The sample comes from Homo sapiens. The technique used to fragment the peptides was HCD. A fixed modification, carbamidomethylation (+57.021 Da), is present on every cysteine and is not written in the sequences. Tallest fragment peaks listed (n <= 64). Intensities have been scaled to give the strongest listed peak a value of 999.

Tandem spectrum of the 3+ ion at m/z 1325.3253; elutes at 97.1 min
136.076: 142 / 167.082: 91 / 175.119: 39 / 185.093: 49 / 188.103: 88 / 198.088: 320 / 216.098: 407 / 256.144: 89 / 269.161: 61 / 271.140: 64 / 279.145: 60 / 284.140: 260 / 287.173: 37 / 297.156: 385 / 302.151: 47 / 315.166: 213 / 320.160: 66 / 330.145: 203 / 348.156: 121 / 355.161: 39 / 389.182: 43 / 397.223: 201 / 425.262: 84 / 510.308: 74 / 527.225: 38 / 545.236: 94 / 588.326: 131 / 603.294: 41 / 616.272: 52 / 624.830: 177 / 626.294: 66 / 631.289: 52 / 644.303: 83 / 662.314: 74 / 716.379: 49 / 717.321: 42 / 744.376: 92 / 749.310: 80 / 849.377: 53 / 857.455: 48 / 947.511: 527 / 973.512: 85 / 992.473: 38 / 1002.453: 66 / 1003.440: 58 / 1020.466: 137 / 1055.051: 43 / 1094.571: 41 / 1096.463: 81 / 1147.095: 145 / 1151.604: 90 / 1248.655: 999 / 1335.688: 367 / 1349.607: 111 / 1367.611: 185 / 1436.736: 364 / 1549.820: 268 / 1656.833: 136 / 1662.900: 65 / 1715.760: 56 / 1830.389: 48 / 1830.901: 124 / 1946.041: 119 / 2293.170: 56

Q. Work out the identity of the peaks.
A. [(175.119, "y1+"), (425.262, "y3+"), (588.326, "y4+"), (947.511, "y7+"), (1094.571, "y8+"), (1151.604, "y9+"), (1248.655, "y10+"), (624.830, "y10++"), (1335.688, "y11+"), (1436.736, "y12+"), (1549.820, "y13+"), (1662.900, "y14+"), (1946.041, "y16+"), (973.512, "y16++"), (1055.051, "y17++"), (2293.170, "y19+"), (1147.095, "y19++"), (1656.833, "y29++"), (1830.389, "y32++"), (216.098, "b2+"), (315.166, "b3+"), (662.314, "b6+"), (198.088, "b2-H2O+"), (297.156, "b3-H2O+"), (644.303, "b6-H2O+"), (188.103, "a2+"), (287.173, "a3+"), (167.082, "internal PS-H2O"), (185.093, "internal PS"), (256.144, "internal PW-CO"), (284.140, "internal PW"), (302.151, "internal PGF"), (330.145, "internal PSY-H2O"), (348.156, "internal PSY"), (389.182, "internal SPGF"), (397.223, "internal PWI"), (510.308, "internal PWIL"), (616.272, "internal PSYPGN"), (631.289, "internal PSYPW"), (744.376, "internal PSYPWI"), (136.076, "Y immonium"), (1830.901, "y32++ iso1")]

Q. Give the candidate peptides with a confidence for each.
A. NTVPSYPGNTYTDTGLPSYPWILTSPGFPYVYHIR (firm)

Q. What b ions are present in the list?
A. b2, b3 and b6.

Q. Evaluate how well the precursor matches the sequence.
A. The calculated m/z equals 1325.3194; accordingly, the error equals +4.5 ppm.

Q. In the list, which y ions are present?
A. y1, y3, y4, y7, y8, y9, y10, y11, y12, y13, y14, y16, y17, y19, y29 and y32.